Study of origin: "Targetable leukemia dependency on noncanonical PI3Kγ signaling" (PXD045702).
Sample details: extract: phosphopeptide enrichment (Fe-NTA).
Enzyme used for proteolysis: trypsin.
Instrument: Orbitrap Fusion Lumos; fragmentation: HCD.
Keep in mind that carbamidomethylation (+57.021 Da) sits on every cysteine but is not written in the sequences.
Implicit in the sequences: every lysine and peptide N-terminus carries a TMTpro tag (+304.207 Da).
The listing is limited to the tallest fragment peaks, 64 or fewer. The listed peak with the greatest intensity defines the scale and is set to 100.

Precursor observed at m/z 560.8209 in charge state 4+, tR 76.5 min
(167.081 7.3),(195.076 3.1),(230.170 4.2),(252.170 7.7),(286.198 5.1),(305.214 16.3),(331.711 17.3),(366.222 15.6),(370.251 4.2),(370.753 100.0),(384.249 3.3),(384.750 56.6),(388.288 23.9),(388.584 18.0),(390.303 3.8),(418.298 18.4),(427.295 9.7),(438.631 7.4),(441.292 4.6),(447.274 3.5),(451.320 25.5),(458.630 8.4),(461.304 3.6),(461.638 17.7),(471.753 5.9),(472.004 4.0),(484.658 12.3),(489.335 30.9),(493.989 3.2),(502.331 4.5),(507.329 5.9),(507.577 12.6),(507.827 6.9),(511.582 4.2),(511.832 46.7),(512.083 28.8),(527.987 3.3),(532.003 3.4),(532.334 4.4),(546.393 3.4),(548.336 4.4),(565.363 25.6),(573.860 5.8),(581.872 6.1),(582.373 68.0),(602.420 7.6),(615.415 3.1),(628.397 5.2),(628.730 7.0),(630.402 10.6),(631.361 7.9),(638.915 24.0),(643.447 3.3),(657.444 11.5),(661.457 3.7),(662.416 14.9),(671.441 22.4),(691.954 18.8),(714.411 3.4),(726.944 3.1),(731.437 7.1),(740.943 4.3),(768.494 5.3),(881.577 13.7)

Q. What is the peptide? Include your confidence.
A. IAIS[+79.9663]PLKS[+79.9663]PNK
Probability correct: 99%
Other possibilities: none

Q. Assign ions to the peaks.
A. 305.214 intact tag | 331.711 y3 2+ | 366.222 y4-H3PO4 2+ | 390.303 a1 | 418.298 b1 | 451.320 y1 | 489.335 b2 | 548.336 y2-NH3 | 565.363 y2 | 582.373 y5-H3PO4 2+ | 602.420 b3 | 631.361 y5 2+ | 638.915 y6-H3PO4 2+ | 643.447 internal-PLK | 657.444 b7-H3PO4 2+ | 662.416 y3 | 671.441 b4-H3PO4 | 731.437 y4-H3PO4 | 740.943 b8-H3PO4 2+ | 768.494 b5-H3PO4 | 881.577 b6-H3PO4

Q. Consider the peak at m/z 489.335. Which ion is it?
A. The peak at m/z 489.335 is assigned to b2, which represents the first 2 residues (IA), charge 1+.

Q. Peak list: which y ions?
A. y1, y2, y3 and y5.

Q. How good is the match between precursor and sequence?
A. m/z (calc) = 560.8214; error = -0.9 ppm.

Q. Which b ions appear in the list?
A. b1, b2 and b3.